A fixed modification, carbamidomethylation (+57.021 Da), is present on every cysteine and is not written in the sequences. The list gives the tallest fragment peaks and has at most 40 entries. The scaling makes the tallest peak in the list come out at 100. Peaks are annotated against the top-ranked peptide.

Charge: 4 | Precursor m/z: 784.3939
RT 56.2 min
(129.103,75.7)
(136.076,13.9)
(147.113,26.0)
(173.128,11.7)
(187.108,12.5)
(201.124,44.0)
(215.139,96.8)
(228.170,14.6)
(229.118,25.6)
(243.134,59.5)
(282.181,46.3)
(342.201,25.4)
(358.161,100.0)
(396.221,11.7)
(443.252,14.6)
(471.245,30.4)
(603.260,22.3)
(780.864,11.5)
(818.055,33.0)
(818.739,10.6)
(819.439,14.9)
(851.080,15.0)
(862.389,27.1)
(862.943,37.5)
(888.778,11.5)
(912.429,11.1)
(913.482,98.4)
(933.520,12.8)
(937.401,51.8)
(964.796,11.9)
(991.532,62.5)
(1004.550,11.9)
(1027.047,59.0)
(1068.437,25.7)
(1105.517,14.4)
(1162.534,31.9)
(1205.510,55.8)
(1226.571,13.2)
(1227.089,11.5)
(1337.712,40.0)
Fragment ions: 358.161 = b3, 215.139 = a2, 129.103 = y1-H2O, 243.134 = b2, 1205.510 = y11, 937.401 = y9, 201.124 = y2-NH3, 818.055 = y22³⁺, 1162.534 = y21²⁺, 471.245 = b4, 862.389 = y15²⁺, 147.113 = y1, 1068.437 = y10, 229.118 = DL internal, 342.201 = DLI internal, 603.260 = y11²⁺, 851.080 = y23³⁺, 228.170 = VK internal, 443.252 = a4, 136.076 = imm Y, 1226.571 = y22²⁺, 964.796 = y26³⁺, 780.864 = y14²⁺, 888.778 = y24³⁺
Peptide matches: {"LEDLIVKDGLTDVYNKIHMGSCAENTAK": "very likely"}
Modifications: only the fixed ones; Elemental formula: C134H220N36O46S2; Calculated mass: 3133.5424 Da; Error: +1.3 ppm; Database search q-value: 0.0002; Taxon: Homo sapiens; Measured neutral mass: 3133.546 Da; Order not shown by the fragments: L1-E2, D8-V13, N15-I17, G20-A27

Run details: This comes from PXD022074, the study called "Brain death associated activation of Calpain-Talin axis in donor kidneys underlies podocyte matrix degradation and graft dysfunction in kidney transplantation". The specimen is from Homo sapiens. Conditions of this sample: run type: fraction series; material: kidney cortex biopsy, pooled; fraction: gel slice 15. The protease used was trypsin. MS instrument: Q Exactive HF.